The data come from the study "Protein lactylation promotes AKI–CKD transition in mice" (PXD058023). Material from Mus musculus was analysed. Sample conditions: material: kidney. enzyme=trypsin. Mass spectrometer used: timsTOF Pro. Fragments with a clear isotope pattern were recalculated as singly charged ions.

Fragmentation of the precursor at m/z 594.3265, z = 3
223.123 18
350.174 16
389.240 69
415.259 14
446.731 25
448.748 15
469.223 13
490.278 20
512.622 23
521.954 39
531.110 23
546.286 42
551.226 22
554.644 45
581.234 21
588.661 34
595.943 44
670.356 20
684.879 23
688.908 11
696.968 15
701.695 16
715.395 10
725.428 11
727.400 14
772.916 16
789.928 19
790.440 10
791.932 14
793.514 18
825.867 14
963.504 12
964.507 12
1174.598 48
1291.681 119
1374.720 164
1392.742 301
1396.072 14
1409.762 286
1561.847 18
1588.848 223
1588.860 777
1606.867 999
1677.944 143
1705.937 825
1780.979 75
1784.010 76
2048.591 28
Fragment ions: {"389.240": "y3 +K(hib)VG", "490.278": "y4 +T", "446.731": "b8^2", "963.504": "b9 +A", "546.286": "b11^2 +AG", "1291.681": "b13 +TV", "1392.742": "b14 +T", "1606.867": "b15 +K(hib)", "1705.937": "b16 +V", "1174.598": "b12-H2O", "1374.720": "b14-H2O", "1588.848": "b15-H2O", "1677.944": "a16", "588.661": "parent-NH3^3", "964.507": "b9 13C"}
Peptide candidates:
#1 KPMVLGHEAAGTVTK(hib)VG: possible
Precursor neutral mass: 1779.958 Da